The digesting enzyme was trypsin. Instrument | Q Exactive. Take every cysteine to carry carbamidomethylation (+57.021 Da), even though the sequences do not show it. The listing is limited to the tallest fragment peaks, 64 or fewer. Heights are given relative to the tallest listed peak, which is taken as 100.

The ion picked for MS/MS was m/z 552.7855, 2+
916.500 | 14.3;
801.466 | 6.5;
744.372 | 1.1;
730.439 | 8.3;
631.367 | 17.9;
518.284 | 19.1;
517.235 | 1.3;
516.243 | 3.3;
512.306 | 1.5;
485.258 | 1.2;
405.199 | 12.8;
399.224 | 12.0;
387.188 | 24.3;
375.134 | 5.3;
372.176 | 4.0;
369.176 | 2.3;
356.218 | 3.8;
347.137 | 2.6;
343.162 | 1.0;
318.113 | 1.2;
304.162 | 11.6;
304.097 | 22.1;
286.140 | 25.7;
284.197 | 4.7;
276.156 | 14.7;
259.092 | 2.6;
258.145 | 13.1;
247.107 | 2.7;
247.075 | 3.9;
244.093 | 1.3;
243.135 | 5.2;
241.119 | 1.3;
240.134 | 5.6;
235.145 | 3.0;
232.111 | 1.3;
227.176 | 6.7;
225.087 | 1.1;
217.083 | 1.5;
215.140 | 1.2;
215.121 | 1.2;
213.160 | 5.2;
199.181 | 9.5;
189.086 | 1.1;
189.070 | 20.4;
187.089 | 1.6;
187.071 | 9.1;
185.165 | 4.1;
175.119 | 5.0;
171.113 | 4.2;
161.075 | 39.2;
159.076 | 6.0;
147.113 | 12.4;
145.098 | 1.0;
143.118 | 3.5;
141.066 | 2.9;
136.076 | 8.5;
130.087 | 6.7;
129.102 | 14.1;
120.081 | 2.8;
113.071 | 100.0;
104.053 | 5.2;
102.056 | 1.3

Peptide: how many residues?
It contains 10 residues.

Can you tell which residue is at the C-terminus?
Lysine [K].

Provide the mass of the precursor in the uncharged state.
That works out to 1103.556 Da: (m/z − 1.00728) × 2.

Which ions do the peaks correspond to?
y1 +K	147.113
y2 +E	276.156
y3 +E	405.199
y4 +I	518.284
y5 +L	631.367
y6 +V	730.439
y7 +A	801.466
y8 +D	916.500
b2 +GM	189.070
b3 +D	304.097
b4 +A	375.134
y1-H2O	129.102
y1-NH3	130.087
y2-H2O	258.145
y3-H2O	387.188
a2	161.075
a4	347.137
internal AV-CO	143.118
internal DA-CO	159.076
internal AV	171.113
internal VL-CO	185.165
internal DA	187.071
internal LI-CO	199.181
internal VL	213.160
internal IE-CO	215.140
internal LI	227.176
internal IE	243.135
internal MD	247.075
internal EE	259.092
internal AVL	284.197
internal DAV	286.140
internal MDA	318.113
internal LIE	356.218
internal IEE	372.176
internal DAVL	399.224
internal LIEE	485.258
Imm-E	102.056
Imm-M	104.053

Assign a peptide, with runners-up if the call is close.
- GMDAVLIEEK (very high, 99%)

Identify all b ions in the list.
b2, b3 and b4.

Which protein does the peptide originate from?
Acetate kinase (ackA, S5ZP21, Treponema pedis), residues 47 to 56.